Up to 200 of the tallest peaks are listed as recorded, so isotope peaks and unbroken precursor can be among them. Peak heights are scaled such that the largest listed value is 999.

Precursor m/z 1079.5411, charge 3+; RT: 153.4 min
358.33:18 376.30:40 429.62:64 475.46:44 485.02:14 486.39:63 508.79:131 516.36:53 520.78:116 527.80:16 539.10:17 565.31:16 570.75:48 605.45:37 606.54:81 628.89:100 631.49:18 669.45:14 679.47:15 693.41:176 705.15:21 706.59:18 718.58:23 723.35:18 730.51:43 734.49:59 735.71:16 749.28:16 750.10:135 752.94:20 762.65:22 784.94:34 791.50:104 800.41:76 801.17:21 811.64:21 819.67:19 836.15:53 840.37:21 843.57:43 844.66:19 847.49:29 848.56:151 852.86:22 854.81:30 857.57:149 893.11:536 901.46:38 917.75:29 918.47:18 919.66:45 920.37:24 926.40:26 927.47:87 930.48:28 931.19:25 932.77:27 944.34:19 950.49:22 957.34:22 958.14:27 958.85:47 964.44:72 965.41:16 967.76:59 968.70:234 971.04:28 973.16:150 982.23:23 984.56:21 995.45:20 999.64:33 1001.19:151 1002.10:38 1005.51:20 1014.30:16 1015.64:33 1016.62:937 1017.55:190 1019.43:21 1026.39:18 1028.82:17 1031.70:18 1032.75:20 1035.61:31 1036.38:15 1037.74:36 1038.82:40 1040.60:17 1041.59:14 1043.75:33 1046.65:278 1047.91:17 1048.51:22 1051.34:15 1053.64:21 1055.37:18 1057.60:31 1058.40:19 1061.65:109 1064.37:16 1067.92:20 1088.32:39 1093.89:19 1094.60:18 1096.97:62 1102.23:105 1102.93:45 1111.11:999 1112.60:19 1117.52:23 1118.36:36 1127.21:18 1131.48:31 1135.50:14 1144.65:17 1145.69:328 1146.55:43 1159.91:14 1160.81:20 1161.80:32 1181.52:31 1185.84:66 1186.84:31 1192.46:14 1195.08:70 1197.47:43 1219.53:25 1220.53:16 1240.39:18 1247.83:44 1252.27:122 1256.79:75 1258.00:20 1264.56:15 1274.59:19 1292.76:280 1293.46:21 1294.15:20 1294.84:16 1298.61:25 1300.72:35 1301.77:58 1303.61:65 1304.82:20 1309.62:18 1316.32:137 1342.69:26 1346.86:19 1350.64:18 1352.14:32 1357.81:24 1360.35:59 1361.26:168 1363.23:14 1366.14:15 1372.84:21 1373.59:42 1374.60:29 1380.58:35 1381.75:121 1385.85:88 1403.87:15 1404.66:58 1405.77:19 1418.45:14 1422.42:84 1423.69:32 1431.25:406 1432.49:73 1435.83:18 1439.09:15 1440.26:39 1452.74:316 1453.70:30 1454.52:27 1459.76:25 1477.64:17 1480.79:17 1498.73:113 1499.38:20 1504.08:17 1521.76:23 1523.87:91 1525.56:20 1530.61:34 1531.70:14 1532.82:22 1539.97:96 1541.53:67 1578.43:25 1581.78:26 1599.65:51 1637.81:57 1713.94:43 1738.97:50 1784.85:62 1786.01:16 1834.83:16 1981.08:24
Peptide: [TMT6plex]-AYHEQLS[Formyl]VAEITNAC[Carbamidomethyl]FEPANQMVK[TMT6plex], high
Formula: C136[13C]8H224N34[15N]2O44S2; Calculated mass: 3235.6048 Da; Mass error: -1.0 ppm; Bond coverage: 16 of 23; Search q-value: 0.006
Identified fragments:
376.30,y1
475.46,y2
606.54,y3
734.49,y4
848.56,y5
919.66,y6
1016.62,y7
508.79,y7 2+
1145.69,y8
1292.76,y9
1452.74,y10
1523.87,y11
1637.81,y12
1738.97,y13
1981.08,y15
730.51,b4
1256.79,b9
628.89,b9 2+
1385.85,b10
693.41,b10 2+
1498.73,b11
750.10,b11 2+
1713.94,b13
857.57,b13 2+
893.11,b14 2+
973.16,b15 2+
1046.65,b16 2+
1111.11,b17 2+
1195.08,b19 2+
1252.27,b20 2+
1316.32,b21 2+
1381.75,b22 2+
1431.25,b23 2+
999.64,y7-NH3
791.50,b12-H2O 2+
1102.23,b17-H2O 2+
1422.42,b23-H2O 2+
1017.55,y7 isotope
1146.55,y8 isotope
1453.70,y10 isotope

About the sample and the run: Taxonomy: Homo sapiens. Conditions of this sample: run type: fraction series; strain: Jurkat; material: cells; health: T-cell acute lymphoblastic leukemia cell line; time: 4 hours; tmt channels: vehicle (DMSO) x3, ALV1 1 µM, ALV2 1 µM; fraction: 22. The proteins had been digested by trypsin. Acquired on Orbitrap Fusion Lumos with CID. Low-resolution MS/MS; allow 0.5 m/z on fragment masses.